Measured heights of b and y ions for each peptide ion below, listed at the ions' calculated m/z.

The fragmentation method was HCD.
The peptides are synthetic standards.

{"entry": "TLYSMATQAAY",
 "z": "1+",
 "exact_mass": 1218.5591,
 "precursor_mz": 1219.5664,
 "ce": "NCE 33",
 "peaks": [[215.139, 100, "b2"], [378.202, 49, "b3"], [465.234, 41, "b4"], [667.312, 28, "b6"], [182.081, 23, "y1"], [768.360, 17, "b7"], [596.275, 16, "b5"], [967.455, 15, "b9"], [253.118, 8, "y2"]]}

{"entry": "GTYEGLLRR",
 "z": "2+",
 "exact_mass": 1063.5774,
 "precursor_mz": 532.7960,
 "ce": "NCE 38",
 "peaks": [[175.119, 100, "y1"], [307.708, 82, "y5 2+"], [453.761, 47, "y7 2+"], [890.473, 31, "b8"], [614.410, 28, "y5"], [743.452, 21, "y6"], [159.076, 20, "b2"], [504.285, 16, "y8 2+"], [444.304, 9, "y3"], [372.230, 9, "y6 2+"], [906.516, 8, "y7"], [322.140, 6, "b3"], [331.220, 4, "y2"], [557.388, 4, "y4"], [621.288, 3, "b6"], [279.198, 3, "y4 2+"], [508.204, 2, "b5"], [445.740, 2, "b8 2+"], [451.182, 2, "b4"]]}

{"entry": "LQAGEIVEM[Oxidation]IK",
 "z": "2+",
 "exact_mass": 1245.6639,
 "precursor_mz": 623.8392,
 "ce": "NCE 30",
 "peaks": [[1005.529, 100, "y9"], [242.150, 78, "b2"], [934.491, 35, "y8"], [635.343, 23, "y5"], [748.427, 19, "y6"], [313.187, 16, "b3"], [536.275, 15, "y4"], [407.232, 7, "y3"], [877.470, 6, "y7"], [147.113, 4, "y1"], [567.297, 4, "y10 2+"], [499.251, 3, "b5"], [260.197, 2, "y2"], [1133.587, 2, "y10"], [370.208, 2, "b4"], [612.335, 2, "b6"]]}

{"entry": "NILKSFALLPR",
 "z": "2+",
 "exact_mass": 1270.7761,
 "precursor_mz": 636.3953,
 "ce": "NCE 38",
 "peaks": [[803.477, 100, "y7"], [931.572, 63, "y8"], [1044.656, 49, "y9"], [228.134, 48, "b2"], [716.445, 27, "y6"], [272.172, 17, "y2"], [569.377, 16, "y5"], [341.218, 10, "b3"], [466.290, 8, "y8 2+"], [498.340, 8, "y4"], [385.256, 8, "y3"], [175.119, 7, "y1"], [522.832, 2, "y9 2+"], [556.345, 2, "b5"]]}

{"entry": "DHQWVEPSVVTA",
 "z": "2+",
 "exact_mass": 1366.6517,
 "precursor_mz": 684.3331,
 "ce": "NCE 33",
 "peaks": [[191.103, 100, "y2"], [795.342, 81, "b6"], [381.152, 52, "b3"], [666.299, 49, "b5"], [567.231, 37, "b4"], [253.093, 30, "b2"], [1078.495, 18, "b9"], [979.427, 15, "b8"], [290.171, 9, "y3"], [1177.564, 7, "b10"], [398.175, 6, "b6 2+"], [573.324, 6, "y6"], [490.217, 4, "b8 2+"], [446.701, 4, "b7 2+"], [892.395, 2, "b7"], [539.751, 2, "b9 2+"], [639.809, 2, "b11 2+"], [1115.573, 1, "y10"], [389.239, 1, "y4"], [702.367, 1, "y7"], [589.285, 1, "b10 2+"]]}

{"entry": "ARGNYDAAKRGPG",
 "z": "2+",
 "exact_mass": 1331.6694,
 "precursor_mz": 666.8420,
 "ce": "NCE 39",
 "peaks": [[677.300, 100, "b6"], [656.384, 92, "y7"], [1105.538, 53, "y11"], [552.289, 33, "b10 2+"], [771.411, 27, "y8"], [819.374, 27, "b8"], [230.114, 25, "y3"], [580.800, 24, "b11 2+"], [228.146, 23, "b2"], [386.209, 22, "y8 2+"], [386.215, 22, "y4"], [514.310, 20, "y5"], [173.092, 19, "y2"], [947.469, 18, "b9"]]}